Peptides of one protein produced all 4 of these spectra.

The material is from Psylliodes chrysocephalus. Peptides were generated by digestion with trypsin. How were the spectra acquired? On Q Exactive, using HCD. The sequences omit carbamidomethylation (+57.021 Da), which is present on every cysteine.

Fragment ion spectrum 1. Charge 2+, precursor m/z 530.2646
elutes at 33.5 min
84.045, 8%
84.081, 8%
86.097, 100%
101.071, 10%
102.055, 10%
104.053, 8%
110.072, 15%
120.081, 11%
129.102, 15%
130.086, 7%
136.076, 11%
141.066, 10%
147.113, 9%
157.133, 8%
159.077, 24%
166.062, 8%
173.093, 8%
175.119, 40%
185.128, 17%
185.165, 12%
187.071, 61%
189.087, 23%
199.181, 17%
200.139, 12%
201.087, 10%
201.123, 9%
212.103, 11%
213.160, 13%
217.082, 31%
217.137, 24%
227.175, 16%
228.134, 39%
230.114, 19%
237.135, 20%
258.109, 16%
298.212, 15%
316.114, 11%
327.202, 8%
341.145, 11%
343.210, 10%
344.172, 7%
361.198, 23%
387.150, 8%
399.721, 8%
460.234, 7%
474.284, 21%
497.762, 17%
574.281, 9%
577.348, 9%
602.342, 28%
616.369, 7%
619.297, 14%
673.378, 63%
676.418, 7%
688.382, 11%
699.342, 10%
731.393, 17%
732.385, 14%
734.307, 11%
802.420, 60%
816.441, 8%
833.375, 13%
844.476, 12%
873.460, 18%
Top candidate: AN[+0.9840]AEAQLWR
Match confidence: very strong
Assignments:
84.045,immonium E-H2O
86.097,immonium L/I
101.071,immonium Q
102.055,immonium E
159.077,a2
173.093,internal AE-CO
175.119,y1
187.071,b2
201.087,internal AE
230.114,a3
258.109,b3
316.114,internal N[+0.9840]AE
344.172,y2-NH3
361.198,y2
387.150,b4
474.284,y3
602.342,y4
673.378,y5
802.420,y6
873.460,y7

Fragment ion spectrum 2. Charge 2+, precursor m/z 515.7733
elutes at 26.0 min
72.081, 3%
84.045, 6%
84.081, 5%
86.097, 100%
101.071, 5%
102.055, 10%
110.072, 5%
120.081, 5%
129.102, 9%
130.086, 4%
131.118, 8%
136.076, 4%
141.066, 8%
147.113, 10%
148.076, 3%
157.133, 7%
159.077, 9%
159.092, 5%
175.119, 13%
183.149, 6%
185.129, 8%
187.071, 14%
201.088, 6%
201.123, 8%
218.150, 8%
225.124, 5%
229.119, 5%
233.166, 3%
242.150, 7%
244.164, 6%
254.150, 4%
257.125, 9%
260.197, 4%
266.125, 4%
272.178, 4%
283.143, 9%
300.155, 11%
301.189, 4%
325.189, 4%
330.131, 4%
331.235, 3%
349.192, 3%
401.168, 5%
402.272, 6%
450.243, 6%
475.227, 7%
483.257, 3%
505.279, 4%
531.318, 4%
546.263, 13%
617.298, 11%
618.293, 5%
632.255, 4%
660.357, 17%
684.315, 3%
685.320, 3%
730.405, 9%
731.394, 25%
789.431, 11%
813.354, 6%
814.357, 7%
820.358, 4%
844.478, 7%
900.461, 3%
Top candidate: ADLAEQ[+0.9840]AIAK
Match confidence: very strong
Assignments:
84.045,immonium E-H2O
84.081,immonium K-NH3
86.097,immonium L/I
102.055,immonium E
129.102,y1-H2O
130.086,y1-NH3
147.113,y1
157.133,internal LA-CO
159.077,a2
185.129,internal LA
187.071,b2
201.088,internal AE
201.123,y2-NH3
218.150,y2
229.119,internal DL
300.155,b3
330.131,internal AEQ[+0.9840]
331.235,y3
401.168,internal AEQ[+0.9840]A
402.272,y4
531.318,y5
660.357,y6
731.394,y7
844.478,y8

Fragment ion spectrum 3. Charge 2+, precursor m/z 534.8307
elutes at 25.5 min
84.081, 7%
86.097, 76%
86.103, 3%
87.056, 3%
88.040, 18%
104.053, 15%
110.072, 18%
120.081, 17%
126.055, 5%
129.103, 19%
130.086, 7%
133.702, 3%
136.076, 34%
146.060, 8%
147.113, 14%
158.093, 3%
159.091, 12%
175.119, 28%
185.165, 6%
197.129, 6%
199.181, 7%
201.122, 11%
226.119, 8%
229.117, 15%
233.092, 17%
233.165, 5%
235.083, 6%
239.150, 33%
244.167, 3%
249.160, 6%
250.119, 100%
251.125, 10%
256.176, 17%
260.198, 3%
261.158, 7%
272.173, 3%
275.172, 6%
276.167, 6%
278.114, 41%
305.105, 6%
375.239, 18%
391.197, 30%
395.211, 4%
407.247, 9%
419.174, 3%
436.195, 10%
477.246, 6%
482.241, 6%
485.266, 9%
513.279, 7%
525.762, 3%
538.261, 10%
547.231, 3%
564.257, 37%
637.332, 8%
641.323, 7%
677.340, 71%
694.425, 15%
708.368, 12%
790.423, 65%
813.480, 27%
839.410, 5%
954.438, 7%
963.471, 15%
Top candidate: VRPLLN[+0.9840]VTR
Match confidence: strong
Assignments:
86.097,immonium L/I
158.093,y1-NH3
175.119,y1
239.150,b2-NH3
256.176,b2
276.167,y2
375.239,y3
407.247,y7++
694.425,b6
813.480,y7

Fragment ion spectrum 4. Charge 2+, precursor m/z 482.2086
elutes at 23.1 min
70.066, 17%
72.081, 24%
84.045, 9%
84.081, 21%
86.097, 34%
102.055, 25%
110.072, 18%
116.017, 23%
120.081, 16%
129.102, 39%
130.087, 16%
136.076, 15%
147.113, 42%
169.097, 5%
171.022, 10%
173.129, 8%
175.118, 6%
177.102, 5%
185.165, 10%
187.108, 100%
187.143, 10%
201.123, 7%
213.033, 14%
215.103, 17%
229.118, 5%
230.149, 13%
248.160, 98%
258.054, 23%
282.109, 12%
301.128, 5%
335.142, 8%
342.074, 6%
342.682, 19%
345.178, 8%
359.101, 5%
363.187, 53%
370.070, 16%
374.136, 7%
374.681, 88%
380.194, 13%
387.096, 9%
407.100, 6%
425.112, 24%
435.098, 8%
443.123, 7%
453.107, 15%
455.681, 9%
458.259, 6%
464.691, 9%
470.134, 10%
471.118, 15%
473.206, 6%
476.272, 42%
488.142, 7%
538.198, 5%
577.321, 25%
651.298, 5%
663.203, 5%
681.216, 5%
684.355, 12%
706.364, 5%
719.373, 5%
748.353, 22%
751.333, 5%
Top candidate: CN[-17.0265]ETLDTK
Match confidence: strong
Assignments:
84.045,immonium E-H2O
84.081,immonium K-NH3
86.097,immonium L/I
102.055,immonium E
129.102,y1-H2O
130.087,y1-NH3
147.113,y1
230.149,y2-H2O
248.160,y2
258.054,b2
345.178,y3-H2O
359.101,a3
363.187,y3
370.070,b3-NH3
387.096,b3
458.259,y4-H2O
470.134,b4-H2O
471.118,b4-NH3
473.206,parent-H2O++
476.272,y4
488.142,b4
577.321,y5
706.364,y6

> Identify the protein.
Myosin heavy chain, muscle (PSYICH_LOCUS1747, A0A9P0CBR1).